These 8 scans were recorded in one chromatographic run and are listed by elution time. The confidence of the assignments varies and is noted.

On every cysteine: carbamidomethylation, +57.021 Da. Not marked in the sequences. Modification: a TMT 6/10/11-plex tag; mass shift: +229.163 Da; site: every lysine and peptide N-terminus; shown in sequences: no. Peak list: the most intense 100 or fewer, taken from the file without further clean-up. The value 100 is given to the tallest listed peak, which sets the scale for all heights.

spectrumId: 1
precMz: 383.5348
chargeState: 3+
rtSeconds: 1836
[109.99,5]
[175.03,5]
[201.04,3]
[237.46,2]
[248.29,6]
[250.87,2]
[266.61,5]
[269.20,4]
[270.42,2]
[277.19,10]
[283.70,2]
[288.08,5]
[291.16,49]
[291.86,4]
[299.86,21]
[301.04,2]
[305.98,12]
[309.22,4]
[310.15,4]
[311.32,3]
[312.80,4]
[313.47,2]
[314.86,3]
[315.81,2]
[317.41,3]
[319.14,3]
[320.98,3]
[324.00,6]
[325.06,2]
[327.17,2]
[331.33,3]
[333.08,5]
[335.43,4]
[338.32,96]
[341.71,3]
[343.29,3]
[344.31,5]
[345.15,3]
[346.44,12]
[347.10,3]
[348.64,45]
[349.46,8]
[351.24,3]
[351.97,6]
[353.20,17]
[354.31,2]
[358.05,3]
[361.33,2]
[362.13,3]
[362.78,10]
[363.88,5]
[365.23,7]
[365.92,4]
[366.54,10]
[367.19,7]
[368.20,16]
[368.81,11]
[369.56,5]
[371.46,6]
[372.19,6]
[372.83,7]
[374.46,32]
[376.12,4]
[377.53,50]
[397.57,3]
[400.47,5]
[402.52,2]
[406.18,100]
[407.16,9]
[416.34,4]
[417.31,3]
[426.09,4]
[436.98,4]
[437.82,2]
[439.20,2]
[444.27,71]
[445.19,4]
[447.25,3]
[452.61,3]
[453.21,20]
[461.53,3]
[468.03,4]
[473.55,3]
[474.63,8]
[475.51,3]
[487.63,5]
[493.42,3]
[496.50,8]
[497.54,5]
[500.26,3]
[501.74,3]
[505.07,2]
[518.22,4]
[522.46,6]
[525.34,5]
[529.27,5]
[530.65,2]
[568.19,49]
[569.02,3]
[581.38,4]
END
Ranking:
1. TIHN(deam)DYR (confidence 0.98)
Mods: deamidation on N4; Chemical formula: C47[13C]4H78N13[15N]O16; Theoretical neutral mass: 1147.5825 Da; Error: +0.1 ppm; Cleavages seen: 4 of 6; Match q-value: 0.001; Source protein: Carbonic anhydrase 6 (CA6, P23280); Observed mass: 1147.583 Da
Labelled peaks:
291.16,b3++
338.32,y2
348.64,b4++
353.20,y5++
377.53,prec-H2O+++
406.18,b5++
444.27,b2
445.19,b2 13C
453.21,y3
568.19,y4
569.02,y4 13C
581.38,b3

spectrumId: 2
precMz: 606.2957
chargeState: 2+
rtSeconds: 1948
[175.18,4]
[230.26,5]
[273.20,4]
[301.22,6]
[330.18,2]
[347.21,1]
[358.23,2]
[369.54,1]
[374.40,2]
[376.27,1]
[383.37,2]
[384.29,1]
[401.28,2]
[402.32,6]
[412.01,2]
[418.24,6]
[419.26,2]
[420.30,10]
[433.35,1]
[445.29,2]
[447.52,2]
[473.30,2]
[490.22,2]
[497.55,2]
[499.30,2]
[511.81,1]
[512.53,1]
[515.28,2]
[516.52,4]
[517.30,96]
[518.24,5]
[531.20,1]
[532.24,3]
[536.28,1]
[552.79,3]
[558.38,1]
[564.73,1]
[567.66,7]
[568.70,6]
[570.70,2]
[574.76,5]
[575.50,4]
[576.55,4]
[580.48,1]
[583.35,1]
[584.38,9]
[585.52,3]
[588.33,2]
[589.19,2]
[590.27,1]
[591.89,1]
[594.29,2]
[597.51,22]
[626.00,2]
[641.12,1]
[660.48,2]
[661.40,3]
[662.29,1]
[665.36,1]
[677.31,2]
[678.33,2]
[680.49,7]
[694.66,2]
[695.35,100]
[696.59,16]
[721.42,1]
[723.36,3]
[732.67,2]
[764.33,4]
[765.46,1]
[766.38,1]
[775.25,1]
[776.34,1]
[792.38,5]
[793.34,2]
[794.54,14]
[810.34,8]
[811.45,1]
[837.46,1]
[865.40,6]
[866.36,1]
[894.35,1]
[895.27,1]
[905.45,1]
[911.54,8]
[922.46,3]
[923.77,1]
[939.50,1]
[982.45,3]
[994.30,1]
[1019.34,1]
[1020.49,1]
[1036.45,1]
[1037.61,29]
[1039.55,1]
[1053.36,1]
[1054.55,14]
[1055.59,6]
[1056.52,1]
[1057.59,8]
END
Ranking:
1. ATN(deam)YNAGDR (confidence 0.99)
Mods: deamidation on N3; Chemical formula: C47[13C]4H79N14[15N]O19; Theoretical neutral mass: 1210.5781 Da; Error: -1.0 ppm; Cleavages seen: 8 of 8; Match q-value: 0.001; Source protein: Lysozyme C (LYZ, P61626); Observed mass: 1210.577 Da
Labelled peaks:
175.18,y1
301.22,b1
330.18,y3-NH3
374.40,a2
401.28,y4-NH3
402.32,b2
418.24,y4
499.30,b3-H2O
515.28,y5-NH3
517.30,b3
518.24,b3 13C
532.24,y5
597.51,prec-H2O++
678.33,y6-NH3
680.49,b4
695.35,y6
792.38,y7-H2O
794.54,b5
810.34,y7
811.45,y7 13C
865.40,b6
866.36,b6 13C
911.54,y8
922.46,b7
1037.61,b8

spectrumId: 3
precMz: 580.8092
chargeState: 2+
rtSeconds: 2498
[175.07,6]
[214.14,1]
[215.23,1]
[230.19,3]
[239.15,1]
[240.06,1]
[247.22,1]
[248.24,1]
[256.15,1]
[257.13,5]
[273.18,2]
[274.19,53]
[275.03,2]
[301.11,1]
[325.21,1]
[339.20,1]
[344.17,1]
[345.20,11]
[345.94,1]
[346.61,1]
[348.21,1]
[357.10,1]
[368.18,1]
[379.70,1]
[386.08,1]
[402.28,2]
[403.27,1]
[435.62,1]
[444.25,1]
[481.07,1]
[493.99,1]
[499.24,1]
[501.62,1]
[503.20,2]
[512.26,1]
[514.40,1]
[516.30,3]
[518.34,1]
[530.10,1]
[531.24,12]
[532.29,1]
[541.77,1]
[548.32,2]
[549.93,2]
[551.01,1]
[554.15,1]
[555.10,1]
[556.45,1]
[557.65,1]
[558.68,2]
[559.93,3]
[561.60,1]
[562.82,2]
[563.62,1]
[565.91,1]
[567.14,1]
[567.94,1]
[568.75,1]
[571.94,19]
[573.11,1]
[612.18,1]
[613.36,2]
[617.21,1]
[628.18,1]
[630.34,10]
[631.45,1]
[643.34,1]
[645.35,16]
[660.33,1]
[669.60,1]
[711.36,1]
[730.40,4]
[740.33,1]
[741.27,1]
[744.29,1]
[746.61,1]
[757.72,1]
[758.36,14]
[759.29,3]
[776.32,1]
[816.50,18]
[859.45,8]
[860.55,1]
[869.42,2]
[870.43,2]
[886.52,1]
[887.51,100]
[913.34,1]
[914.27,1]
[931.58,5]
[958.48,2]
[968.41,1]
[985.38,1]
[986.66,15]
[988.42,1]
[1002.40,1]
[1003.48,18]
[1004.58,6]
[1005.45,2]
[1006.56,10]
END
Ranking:
1. N(deam)GENLEVR (confidence 0.99)
Mods: deamidation on N1; Chemical formula: C45[13C]4H82N13[15N]O18; Theoretical neutral mass: 1159.6036 Da; Error: +0.2 ppm; Cleavages seen: 6 of 7; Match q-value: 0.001; Source protein: Transcobalamin-1 (TCN1, P20061); Observed mass: 1159.604 Da
Labelled peaks:
175.07,y1
257.13,y2-NH3
274.19,y2
345.20,b1
503.20,a3
516.30,y4
531.24,b3
532.29,b3 13C
571.94,prec-H2O++
630.34,y5
631.45,y5 13C
645.35,b4
730.40,a5
758.36,b5
816.50,y7
859.45,a6
870.43,b6-NH3
887.51,b6
986.66,b7

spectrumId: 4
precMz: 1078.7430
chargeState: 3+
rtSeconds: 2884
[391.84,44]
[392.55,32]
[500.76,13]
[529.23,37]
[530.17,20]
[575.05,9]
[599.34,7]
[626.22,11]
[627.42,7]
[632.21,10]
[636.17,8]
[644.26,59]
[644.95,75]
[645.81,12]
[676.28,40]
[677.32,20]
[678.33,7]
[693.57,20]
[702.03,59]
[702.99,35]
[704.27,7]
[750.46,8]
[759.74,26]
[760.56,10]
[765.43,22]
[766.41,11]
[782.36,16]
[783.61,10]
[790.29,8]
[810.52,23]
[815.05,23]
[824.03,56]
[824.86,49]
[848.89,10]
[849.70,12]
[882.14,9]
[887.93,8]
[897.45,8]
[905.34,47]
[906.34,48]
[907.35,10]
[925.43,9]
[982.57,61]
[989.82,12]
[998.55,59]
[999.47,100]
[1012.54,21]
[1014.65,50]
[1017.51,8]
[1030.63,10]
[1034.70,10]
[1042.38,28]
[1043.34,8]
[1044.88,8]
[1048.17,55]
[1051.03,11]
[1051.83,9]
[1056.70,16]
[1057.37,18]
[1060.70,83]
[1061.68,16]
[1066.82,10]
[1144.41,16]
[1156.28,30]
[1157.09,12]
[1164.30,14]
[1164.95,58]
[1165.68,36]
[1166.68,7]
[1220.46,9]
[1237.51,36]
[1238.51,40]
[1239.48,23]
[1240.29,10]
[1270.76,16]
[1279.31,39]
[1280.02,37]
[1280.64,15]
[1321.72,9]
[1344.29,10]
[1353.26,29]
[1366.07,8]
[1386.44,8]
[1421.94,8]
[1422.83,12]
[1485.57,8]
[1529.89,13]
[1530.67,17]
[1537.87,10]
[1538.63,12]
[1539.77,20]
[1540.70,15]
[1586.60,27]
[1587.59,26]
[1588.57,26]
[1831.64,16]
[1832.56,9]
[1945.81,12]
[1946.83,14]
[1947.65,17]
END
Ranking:
1. CNGDNDCGDFSDEDDCESEPRPPCR at M+2 (confidence 0.80)
2. CN(deam)GDNDCGDFSDEDDCESEPRPPCR at M+1 (confidence 0.15)
Source protein: Complement component C9 (C9, P02748); Observed mass: 3233.207 Da (M+2 peak)
Labelled peaks (best match):
391.84,y6++
529.23,y4
644.26,y10++
676.28,b4
677.32,b4 13C
702.03,y11++
704.27,y17+++
750.46,y12-H2O++
759.74,y12++
782.36,y6
790.29,b5
815.05,y13-H2O++ or y20+++
824.03,y13++
905.34,b6
998.55,y8 or y16++
1164.30,y19++
1220.46,b9-NH3
1237.51,b9
1279.31,y21++
1421.94,y24++
1529.89,b24++
1586.60,b12
1587.59,b12 13C
1831.64,y15-NH3
1832.56,y15-NH3 13C

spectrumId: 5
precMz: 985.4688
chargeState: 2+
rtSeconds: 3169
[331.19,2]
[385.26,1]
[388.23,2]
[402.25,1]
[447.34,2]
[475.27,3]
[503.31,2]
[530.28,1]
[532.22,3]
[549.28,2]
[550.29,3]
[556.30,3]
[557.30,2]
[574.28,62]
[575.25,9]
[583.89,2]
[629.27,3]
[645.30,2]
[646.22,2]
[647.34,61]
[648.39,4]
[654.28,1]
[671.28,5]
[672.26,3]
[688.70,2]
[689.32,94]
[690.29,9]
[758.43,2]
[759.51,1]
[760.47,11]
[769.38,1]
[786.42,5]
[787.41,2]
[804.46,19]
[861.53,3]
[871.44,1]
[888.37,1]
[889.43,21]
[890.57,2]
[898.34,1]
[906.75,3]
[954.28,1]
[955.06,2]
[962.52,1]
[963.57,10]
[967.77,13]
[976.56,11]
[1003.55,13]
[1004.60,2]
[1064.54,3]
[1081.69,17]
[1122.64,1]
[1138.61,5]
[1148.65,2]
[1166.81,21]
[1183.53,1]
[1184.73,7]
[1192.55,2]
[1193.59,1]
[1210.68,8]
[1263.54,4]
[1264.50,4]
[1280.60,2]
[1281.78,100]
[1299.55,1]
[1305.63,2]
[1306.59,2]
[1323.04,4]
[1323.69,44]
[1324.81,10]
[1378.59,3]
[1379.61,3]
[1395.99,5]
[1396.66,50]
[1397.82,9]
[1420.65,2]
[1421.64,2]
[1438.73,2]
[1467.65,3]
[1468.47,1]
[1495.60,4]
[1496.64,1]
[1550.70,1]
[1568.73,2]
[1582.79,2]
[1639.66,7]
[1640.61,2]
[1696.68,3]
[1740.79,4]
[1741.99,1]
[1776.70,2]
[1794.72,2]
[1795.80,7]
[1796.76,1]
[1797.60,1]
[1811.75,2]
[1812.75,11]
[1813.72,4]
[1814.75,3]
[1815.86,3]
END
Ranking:
1. TGSGDIENYN(deam)DATQVR (confidence 0.98)
Mods: deamidation on N10; Chemical formula: C78[13C]4H129N22[15N]O33; Theoretical neutral mass: 1968.9228 Da; Error: +0.1 ppm; Cleavages seen: 14 of 15; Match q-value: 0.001; Observed mass: 1968.923 Da
Labelled peaks:
331.19,b1
475.27,b3
503.31,y4
556.30,y5-H2O
574.28,y5
575.25,y5 13C
629.27,b5-H2O
647.34,b5
648.39,b5 13C
671.28,y6-H2O
689.32,y6
690.29,y6 13C
760.47,b6
786.42,y7-H2O
804.46,y7
861.53,a7
889.43,b7
890.57,b7 13C
967.77,y8
976.56,prec-H2O++
1003.55,b8
1004.60,b8 13C
1064.54,y9-NH3
1081.69,y9
1138.61,a9
1166.81,b9
1210.68,y10
1263.54,b10-H2O
1281.78,b10
1323.69,y11
1324.81,y11 13C
1378.59,b11-H2O
1379.61,b11-NH3
1396.66,b11
1397.82,b11 13C
1420.65,y12-H2O
1438.73,y12
1467.65,b12
1468.47,b12 13C
1495.60,y13
1496.64,y13 13C
1568.73,b13
1639.66,y15
1640.61,y15 13C
1696.68,b14
1795.80,b15
1796.76,b15 13C

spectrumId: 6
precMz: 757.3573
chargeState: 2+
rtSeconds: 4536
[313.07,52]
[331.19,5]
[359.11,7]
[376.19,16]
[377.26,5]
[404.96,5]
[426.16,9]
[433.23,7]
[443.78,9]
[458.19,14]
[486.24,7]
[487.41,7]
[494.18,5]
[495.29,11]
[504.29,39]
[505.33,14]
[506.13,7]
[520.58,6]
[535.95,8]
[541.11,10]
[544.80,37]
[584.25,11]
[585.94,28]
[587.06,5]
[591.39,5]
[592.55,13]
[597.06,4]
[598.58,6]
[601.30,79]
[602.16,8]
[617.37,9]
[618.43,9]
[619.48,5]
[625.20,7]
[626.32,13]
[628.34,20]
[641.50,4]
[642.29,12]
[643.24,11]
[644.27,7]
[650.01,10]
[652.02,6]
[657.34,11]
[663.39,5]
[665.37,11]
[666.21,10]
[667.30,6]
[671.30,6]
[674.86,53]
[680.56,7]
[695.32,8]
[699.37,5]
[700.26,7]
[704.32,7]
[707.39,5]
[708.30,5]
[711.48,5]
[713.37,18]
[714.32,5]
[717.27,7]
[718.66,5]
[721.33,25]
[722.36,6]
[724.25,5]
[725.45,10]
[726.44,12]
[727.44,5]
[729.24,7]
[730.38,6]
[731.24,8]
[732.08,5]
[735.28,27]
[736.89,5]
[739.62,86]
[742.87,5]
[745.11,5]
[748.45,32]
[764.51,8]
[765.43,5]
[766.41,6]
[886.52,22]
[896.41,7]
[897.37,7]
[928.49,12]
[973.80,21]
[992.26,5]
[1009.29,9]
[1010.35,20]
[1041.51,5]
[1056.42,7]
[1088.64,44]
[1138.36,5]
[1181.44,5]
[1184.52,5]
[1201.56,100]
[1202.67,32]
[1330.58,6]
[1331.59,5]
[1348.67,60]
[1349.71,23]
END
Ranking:
1. EVQGNESDLFM(ox) (confidence 0.99)
Mods: oxidation on M11; Chemical formula: C61[13C]4H101N14[15N]O24S; Theoretical neutral mass: 1512.6969 Da; Error: +2.1 ppm; Cleavages seen: 8 of 10; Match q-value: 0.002; Source protein: Macrophage-capping protein (CAPG, P40121); Observed mass: 1512.700 Da; Peptide ends: one end was not made by the enzyme
Labelled peaks:
313.07,y2
331.19,a1
359.11,b1
426.16,y3
458.19,b2
541.11,y4
626.32,b4-NH3
628.34,y5
748.45,prec-H2O++
886.52,b6
928.49,y8
1056.42,y9
1088.64,b8
1184.52,b9-NH3
1201.56,b9
1202.67,b9 13C
1330.58,b10-H2O
1348.67,b10
1349.71,b10 13C

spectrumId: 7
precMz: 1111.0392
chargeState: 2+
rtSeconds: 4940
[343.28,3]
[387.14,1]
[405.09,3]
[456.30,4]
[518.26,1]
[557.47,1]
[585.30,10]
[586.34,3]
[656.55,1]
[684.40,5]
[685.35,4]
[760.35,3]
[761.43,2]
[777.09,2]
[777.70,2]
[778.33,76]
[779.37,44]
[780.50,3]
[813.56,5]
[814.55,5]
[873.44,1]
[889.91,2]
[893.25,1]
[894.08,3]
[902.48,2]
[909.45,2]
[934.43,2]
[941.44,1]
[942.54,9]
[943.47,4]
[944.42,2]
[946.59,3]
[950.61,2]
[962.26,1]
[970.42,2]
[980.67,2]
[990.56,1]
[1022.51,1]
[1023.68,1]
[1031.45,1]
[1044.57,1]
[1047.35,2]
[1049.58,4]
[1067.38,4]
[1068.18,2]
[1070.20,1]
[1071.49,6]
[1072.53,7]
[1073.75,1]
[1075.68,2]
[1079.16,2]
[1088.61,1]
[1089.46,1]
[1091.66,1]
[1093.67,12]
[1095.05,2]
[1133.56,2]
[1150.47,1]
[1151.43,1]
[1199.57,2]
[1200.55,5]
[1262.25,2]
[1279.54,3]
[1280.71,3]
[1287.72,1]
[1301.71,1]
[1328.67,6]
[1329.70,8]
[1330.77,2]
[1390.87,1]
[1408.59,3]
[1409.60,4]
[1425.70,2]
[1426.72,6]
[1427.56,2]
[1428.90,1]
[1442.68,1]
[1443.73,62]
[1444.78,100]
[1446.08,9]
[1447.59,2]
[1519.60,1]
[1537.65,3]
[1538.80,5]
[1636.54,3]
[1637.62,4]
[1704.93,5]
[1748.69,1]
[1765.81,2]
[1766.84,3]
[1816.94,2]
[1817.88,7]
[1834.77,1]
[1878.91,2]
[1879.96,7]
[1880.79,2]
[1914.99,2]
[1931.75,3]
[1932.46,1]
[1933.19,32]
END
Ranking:
1. IIEVEEEQEDPYLN(deam)DR (confidence 0.75)
Observed mass: 2220.064 Da
Labelled peaks:
343.28,b1
405.09,y3
456.30,b2
518.26,y4
585.30,b3
586.34,b3 13C
684.40,b4
778.33,y6
779.37,y6 13C
813.56,b5
942.54,b6
943.47,b6 13C
1071.49,b7
1199.57,b8
1279.54,y10
1280.71,y10 13C
1328.67,b9
1408.59,y11
1425.70,b10-H2O
1426.72,b10-NH3
1427.56,b10-NH3 13C
1443.73,b10
1537.65,y12
1636.54,y13
1637.62,y13 13C
1816.94,b13
1914.99,b14-NH3

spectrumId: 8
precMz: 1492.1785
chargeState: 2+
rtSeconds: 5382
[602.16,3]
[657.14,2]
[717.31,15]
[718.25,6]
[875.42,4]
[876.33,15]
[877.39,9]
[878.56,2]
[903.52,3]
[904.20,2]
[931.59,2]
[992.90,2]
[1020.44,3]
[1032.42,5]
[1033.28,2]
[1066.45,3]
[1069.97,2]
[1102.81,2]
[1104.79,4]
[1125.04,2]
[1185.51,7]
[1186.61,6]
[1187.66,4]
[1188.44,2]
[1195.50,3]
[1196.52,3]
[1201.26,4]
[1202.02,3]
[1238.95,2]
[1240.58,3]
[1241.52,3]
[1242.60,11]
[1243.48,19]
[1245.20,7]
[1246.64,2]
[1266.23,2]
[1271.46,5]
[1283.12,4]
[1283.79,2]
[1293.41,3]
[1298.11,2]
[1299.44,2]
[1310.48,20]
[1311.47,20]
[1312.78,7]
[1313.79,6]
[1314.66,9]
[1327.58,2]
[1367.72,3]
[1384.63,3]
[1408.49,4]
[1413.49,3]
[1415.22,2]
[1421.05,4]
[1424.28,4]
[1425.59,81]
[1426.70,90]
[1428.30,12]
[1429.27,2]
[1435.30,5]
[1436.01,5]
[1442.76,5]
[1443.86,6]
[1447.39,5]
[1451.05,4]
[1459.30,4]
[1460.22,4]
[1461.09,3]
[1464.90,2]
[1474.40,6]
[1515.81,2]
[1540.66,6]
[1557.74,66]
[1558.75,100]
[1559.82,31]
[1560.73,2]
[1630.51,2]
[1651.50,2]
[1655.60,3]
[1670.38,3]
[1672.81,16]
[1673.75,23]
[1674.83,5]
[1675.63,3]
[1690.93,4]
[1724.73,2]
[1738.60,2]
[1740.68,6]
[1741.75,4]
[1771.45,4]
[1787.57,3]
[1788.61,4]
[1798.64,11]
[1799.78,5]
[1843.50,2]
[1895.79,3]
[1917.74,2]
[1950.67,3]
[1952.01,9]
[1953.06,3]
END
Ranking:
1. GDAEDGEEYDDPFAGPPDTISLASER at M+1 (confidence 0.99)
Mods: only the fixed ones; Chemical formula: C124[13C]4H189N30[15N]O51; Theoretical neutral mass: 2981.3253 Da; Cleavages seen: 8 of 25; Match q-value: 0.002; Source protein: Src kinase-associated phosphoprotein 2 (SKAP2, O75563); Observed mass: 2982.342 Da (M+1 peak)
Labelled peaks:
717.31,b5
718.25,b5 13C
875.42,a7
876.33,y8
877.39,y8 13C
1032.42,b8
1033.28,b8 13C
1185.51,y11
1186.61,y11 13C
1195.50,b9
1242.60,y12
1310.48,b10
1311.47,b10 13C
1425.59,b11
1426.70,b11 13C
1442.76,y14-H2O
1557.74,y15
1672.81,y16
1740.68,b14
1741.75,b14 13C

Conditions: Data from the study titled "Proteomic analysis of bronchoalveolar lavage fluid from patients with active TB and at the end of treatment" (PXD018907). organism=Homo sapiens. Exploratory study of the host proteome in bronchoalveolar lavage fluid supernatant from tuberculosis patients, comparing active pretreatment TB cases with clinically cured patients at the end of standard 6-month therapy (one of whom later relapsed). All ten patient samples were multiplexed in a single TMT 10-plex set and fractionated into 10 fractions before LC-MS. Experimental condition: material: bronchoalveolar lavage fluid supernatant; mixed groups: active TB pretreatment and end of treatment in one TMT set; extract: albumin and IgG depleted, C18 StageTip fractionated peptides; fraction: fraction 1. Digestion was done with trypsin. Spectra from Orbitrap Fusion Lumos, fragmentation method CID. Fragment m/z values are accurate only to about 0.5.